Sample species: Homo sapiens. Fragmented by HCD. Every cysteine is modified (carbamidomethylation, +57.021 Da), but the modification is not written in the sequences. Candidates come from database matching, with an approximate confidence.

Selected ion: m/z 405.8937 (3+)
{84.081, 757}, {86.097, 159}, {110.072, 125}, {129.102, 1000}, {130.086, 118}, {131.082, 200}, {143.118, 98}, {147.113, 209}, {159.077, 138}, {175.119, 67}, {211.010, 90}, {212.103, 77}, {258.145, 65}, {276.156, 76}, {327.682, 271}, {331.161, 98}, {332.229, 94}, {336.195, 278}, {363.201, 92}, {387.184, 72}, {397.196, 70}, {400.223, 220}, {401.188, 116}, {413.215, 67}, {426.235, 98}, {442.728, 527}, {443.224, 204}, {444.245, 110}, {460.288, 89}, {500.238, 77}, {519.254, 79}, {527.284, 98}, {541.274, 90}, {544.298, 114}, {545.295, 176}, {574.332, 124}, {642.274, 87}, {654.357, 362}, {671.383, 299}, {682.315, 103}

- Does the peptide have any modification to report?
  No modification to report.

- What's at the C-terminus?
  Lysine, written K.

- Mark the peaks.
  * 84.081 = Imm-K-NH3
* 129.102 = y1-H2O
* 130.086 = y1-NH3
* 147.113 = y1
* 212.103 = int(PN)
* 327.682 = y6-NH3(2+)
* 332.229 = y3
* 336.195 = y6(2+)
* 400.223 = p-NH3(3+)
* 426.235 = b4-H2O
* 442.728 = b8(2+)
* 444.245 = b4
* 460.288 = y4
* 527.284 = b5-H2O
* 545.295 = b5
* 574.332 = y5
* 654.357 = y6-NH3
* 671.383 = y6

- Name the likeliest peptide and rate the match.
    KVDTTPNQGKK, probability 90%

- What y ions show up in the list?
  y1, y3, y4, y5 and y6.

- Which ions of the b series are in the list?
  b4, b5 and b8.

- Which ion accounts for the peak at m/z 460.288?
  m/z 460.288 is identified as y4, representing the last 4 residues (QGKK), charge 1+.

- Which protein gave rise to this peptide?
  Ribosome-binding protein 1 (RRBP1, Q9P2E9), residues 271 to 281.